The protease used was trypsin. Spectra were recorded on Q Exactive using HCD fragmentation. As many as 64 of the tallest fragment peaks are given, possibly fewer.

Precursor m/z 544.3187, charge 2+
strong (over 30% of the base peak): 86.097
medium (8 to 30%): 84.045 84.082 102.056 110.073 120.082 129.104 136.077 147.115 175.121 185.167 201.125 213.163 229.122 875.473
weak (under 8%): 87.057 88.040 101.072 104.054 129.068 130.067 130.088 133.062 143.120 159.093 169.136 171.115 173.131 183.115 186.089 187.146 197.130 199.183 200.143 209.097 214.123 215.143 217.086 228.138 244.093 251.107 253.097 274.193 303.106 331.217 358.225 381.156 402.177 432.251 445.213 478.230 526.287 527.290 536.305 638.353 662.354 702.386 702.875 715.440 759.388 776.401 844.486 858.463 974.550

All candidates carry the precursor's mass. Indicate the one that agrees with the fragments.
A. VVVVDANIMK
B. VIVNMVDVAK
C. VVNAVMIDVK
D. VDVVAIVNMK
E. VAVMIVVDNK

VIVNMVDVAK, choice B.

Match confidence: 0.99
Peak annotations: 84.082 = K-NH3 immonium, 86.097 = L/I immonium, 87.057 = N immonium, 88.040 = D immonium, 104.054 = M immonium, 129.104 = y1-H2O+, 130.088 = y1-NH3+, 147.115 = y1+, 185.167 = a2+, 200.143 = y2-H2O+, 201.125 = y2-NH3+, 213.163 = b2+, 432.251 = y4+, 445.213 = int MVDV, 662.354 = y6+, 759.388 = y7-NH3+, 776.401 = y7+, 858.463 = y8-NH3+, 875.473 = y8+